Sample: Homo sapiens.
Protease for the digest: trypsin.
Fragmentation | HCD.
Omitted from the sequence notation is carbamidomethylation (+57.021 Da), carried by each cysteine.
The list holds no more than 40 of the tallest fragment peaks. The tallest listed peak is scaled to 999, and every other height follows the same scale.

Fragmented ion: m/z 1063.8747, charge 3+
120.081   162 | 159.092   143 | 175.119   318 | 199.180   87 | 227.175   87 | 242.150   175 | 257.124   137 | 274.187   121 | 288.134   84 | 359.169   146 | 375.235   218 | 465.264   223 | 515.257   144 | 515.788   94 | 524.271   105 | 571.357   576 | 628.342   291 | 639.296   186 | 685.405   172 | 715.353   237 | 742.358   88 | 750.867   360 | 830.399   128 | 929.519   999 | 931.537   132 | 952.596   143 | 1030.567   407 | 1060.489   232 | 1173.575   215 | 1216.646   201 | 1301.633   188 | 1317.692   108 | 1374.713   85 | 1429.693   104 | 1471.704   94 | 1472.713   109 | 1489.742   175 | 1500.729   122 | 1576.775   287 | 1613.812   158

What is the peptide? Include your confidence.
DRSGVISDTELQQALSN[Deamidated]GTWTPFNPVTVR
Confidence in the match: 95%

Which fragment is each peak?
929.519 -> y8; 571.357 -> y5; 1030.567 -> y9; 750.867 -> b14^2; 175.119 -> y1; 628.342 -> b6; 1576.775 -> y14; 715.353 -> b13^2; 1060.489 -> b10; 465.264 -> y8^2; 375.235 -> y3; 1173.575 -> b11; 1216.646 -> y10; 1301.633 -> b12; 242.150 -> int. LQ; 1489.742 -> y13; 685.405 -> y6; 120.081 -> immonium F; 1613.812 -> b15; 359.169 -> b3; 515.257 -> b5; 159.092 -> immonium W; 257.124 -> int. QQ; 830.399 -> b8; 1500.729 -> b14; 274.187 -> y2; 1472.713 -> y13-17; 1317.692 -> y11; 1429.693 -> b13; 515.788 -> y9^2; 742.358 -> b14-17^2; 1374.713 -> y12; 288.134 -> int. TW